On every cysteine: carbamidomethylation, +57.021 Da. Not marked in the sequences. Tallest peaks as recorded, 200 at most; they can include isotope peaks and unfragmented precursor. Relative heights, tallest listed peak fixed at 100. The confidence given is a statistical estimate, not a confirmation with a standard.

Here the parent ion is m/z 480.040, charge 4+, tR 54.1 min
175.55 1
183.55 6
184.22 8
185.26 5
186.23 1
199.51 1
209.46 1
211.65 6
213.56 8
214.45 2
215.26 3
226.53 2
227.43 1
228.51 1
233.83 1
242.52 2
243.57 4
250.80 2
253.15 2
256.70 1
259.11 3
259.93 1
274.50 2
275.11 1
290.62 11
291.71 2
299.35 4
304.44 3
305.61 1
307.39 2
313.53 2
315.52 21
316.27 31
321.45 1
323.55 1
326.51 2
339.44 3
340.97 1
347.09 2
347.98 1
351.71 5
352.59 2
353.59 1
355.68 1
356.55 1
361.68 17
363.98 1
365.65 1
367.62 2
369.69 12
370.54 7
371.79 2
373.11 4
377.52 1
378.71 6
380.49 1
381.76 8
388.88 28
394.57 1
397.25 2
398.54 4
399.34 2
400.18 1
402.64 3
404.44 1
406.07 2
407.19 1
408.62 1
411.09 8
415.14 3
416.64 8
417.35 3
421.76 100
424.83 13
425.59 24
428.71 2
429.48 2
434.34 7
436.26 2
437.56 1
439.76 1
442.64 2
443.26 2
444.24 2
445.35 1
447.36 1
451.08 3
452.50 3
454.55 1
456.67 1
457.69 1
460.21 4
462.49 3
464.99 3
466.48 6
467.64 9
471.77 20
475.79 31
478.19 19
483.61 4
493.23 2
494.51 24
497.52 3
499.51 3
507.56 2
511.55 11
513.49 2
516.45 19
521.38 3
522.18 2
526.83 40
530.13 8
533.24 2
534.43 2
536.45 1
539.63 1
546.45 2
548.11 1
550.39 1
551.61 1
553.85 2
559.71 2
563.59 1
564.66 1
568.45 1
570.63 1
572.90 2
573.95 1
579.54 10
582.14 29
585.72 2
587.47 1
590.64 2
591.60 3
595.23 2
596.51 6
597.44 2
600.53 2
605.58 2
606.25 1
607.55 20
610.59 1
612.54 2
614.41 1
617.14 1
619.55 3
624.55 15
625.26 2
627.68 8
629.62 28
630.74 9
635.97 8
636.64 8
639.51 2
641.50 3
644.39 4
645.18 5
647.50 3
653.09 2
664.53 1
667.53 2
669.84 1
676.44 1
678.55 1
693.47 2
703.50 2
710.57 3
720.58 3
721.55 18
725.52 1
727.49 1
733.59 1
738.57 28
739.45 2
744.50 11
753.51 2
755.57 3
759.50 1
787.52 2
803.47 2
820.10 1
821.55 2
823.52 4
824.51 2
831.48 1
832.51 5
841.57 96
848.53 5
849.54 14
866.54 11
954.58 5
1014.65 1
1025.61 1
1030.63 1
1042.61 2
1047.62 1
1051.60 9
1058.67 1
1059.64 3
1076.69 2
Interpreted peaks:
315.52: y5^2
475.79: p-H2O^4
494.51: b4-NH3
511.55: b4
516.45: y4
607.55: b5-NH3
624.55: b5
629.62: y5
630.74: y5 M+1
647.50: y11^2
720.58: b6-H2O
721.55: b6-NH3
738.57: b6
739.45: b6 M+1
744.50: y6
841.57: y7
849.54: b7-NH3
866.54: b7
954.58: y8
1051.60: y9
Peptide matches:
#1 QLRLINQPLPDLKNVR (firm)
PTMs: none; Formula: C85H149N27O23; Bond coverage: 9 of 15; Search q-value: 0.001; Protein match: Microtubule-associated protein (MAP2, A0A6J0SJ26); Location: 1783-1798; Protein's organism: Pogona vitticeps; Precursor neutral mass: 1916.131 Da

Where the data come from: Species: Pogona vitticeps. Proteolytic enzyme: trypsin. Spectrometer: Orbitrap Fusion Lumos. Fragment masses are of low resolution, good to about 0.5 m/z.